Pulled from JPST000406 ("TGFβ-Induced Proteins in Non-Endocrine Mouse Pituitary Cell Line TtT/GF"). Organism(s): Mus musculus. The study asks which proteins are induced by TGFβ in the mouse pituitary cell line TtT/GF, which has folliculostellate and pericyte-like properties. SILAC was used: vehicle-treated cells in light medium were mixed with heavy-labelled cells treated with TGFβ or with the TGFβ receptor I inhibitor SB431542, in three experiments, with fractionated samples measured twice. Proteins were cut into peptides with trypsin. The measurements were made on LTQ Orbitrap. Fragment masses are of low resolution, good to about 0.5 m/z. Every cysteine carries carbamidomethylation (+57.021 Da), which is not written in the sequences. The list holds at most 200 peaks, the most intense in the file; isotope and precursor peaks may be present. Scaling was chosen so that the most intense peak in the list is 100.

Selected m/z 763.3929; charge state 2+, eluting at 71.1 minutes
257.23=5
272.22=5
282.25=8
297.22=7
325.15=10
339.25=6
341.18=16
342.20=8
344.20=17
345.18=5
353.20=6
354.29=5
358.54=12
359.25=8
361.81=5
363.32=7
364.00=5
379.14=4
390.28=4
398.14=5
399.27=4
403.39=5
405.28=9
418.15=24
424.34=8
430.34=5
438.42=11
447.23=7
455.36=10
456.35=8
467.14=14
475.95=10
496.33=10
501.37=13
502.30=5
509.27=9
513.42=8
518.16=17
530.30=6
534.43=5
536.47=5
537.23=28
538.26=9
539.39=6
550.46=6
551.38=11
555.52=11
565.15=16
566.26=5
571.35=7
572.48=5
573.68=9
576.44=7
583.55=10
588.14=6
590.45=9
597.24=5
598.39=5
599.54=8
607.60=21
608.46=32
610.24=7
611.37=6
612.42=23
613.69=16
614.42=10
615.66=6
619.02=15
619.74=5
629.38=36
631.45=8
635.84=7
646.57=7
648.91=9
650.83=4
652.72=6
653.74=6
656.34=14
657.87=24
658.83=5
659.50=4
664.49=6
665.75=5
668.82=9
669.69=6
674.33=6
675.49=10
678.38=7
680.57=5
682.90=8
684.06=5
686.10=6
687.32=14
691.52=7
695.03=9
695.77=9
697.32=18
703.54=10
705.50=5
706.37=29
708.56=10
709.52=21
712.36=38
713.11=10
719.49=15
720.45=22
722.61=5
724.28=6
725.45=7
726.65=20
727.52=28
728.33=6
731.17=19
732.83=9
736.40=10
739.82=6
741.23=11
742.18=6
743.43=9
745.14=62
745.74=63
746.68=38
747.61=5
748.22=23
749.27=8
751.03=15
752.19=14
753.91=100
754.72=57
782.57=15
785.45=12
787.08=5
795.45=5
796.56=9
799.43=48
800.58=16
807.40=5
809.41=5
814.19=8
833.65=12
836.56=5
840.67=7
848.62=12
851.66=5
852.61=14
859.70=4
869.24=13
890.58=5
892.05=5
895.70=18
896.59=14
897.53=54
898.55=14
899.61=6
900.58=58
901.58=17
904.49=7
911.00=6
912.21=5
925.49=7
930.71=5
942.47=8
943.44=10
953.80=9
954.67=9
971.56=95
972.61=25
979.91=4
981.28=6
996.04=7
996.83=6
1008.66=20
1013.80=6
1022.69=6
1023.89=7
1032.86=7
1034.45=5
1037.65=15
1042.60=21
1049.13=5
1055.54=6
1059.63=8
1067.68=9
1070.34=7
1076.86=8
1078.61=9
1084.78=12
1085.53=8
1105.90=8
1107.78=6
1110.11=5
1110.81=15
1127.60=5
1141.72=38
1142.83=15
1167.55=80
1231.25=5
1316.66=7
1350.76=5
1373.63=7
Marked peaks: 753.91 [precursor-H2O++], 1167.55 [y12], 897.53 [y9], 799.43 [b8], 629.38 [b6], 706.37 [y14++], 727.52 [y7], 657.87 [y13++], 800.58 [b8 13C], 341.18 [b3-H2O], 898.55 [y9 13C], 614.42 [y6], 359.25 [b3], 1059.63 [b10], 1316.66 [b13], 1373.63 [b14], 530.30 [b5], 728.33 [y7 13C], 398.14 [b4-H2O]
Best candidate: NPFGNVGLLM(+15.99)GEAGK(+6.02)
Confidence in the match: very strong, 99%
Other candidates: n/a
Modified residues: oxidation on M10 and a heavy SILAC label on K15
Formula: C60[13C]6H106N18O21S
Calculated monoisotopic mass: 1524.7702 Da
Protein: Very long-chain specific acyl-CoA dehydrogenase, mitochondrial (Acadvl, P50544)
Location: 494-508
Protein's organism: Mus musculus
Precursor neutral mass: 1524.771 Da